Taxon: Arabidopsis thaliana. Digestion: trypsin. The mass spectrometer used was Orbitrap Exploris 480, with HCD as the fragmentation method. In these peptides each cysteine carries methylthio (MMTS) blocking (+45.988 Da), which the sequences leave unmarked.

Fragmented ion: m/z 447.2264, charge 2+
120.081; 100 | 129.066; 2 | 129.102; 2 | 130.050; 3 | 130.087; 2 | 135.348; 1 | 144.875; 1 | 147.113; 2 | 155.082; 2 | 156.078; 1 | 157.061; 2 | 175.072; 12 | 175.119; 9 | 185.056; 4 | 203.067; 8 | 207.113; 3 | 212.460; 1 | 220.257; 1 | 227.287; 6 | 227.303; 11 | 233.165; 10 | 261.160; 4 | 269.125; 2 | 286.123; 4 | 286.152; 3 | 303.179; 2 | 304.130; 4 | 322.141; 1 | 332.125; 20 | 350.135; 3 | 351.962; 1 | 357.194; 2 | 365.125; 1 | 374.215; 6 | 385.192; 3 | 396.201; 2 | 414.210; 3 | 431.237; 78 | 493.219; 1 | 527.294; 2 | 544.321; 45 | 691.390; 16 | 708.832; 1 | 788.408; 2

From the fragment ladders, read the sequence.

With a charge of 2+, the precursor at m/z 447.2264 amounts to 892.438 Da as a neutral molecule.

For the y series, read from the C-terminus and start from water plus a proton (19.018):
y1 175.119: +156.101 = R
y2 303.179: +128.060 = Q
y3 374.215: +71.036 = A
y4 431.237: +57.022 = G
y5 544.321: +113.084 = L/I
y6 691.390: +147.069 = F
Whole peptide (MH+) minus the last y ion: 202.06 = a mass that would fit D + S

The b ions, taken from the N-terminus, build up from a proton (1.007):
b2 203.067: +202.060 = a mass that would fit A + M, or D + S
b3 350.135: +147.068 = F

What the steps support is <gap 202.060>FLGAQR; they leave the rest open. L is written for L/I.

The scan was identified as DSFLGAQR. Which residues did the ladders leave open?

- DS: calculated 202.059, observed 202.060
Calculated mass 892.440 Da; observed 892.438 Da.

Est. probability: 99%
Ion assignments:
m/z 120.081: imm F
m/z 129.066: int(GA)
m/z 175.072: a2
m/z 175.119: y1
m/z 185.056: b2-H2O
m/z 203.067: b2
m/z 233.165: int(FL-CO)
m/z 261.160: int(FL)
m/z 286.152: y2-NH3
m/z 303.179: y2
m/z 322.141: a3
m/z 332.125: b3-H2O
m/z 350.135: b3
m/z 374.215: y3
m/z 414.210: y4-NH3
m/z 431.237: y4
m/z 527.294: y5-NH3
m/z 544.321: y5
m/z 691.390: y6